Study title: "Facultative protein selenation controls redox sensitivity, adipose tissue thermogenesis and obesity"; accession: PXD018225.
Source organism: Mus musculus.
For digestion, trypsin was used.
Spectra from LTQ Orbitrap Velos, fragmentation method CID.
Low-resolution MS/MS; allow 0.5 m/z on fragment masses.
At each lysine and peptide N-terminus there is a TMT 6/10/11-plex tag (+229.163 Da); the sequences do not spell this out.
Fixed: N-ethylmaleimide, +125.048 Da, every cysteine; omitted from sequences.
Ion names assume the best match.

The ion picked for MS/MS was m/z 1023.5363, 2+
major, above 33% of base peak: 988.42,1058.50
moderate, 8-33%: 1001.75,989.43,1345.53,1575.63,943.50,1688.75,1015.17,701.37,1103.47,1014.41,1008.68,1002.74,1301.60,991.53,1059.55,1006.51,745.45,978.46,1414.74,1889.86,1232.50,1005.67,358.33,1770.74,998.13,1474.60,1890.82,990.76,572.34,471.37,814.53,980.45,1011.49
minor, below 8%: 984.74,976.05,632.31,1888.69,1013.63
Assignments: y5 (632.31), y6 (745.45), y9 (988.42), y10 (1103.47), y11 (1232.50), y12 (1345.53), y13 (1474.60), y14 (1575.63), y15 (1688.75), b1 (358.33), b2 (471.37), b3 (572.34), b4 (701.37), b5 (814.53), b6 (943.50), b7 (1058.50), b10 (1301.60), b11 (1414.74), b14 (1770.74), prec-H2O 2+ (1014.41), y9 M+1 (989.43), b7 M+1 (1059.55)
Suggested sequence: QITELEN[Deamidated]GGEILNETR (very high)
Modified residues: deamidation on N7
Chemical formula: C83[13C]4H145N22[15N]O33
Calculated mass: 2045.0480 Da
Precursor error: +4.9 ppm
Intensity explained: 69%
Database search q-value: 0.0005
Species: Mus musculus
Precursor neutral mass: 2045.058 Da
Residues whose order the peaks leave open: G8-E10, L12-E14, T15-R16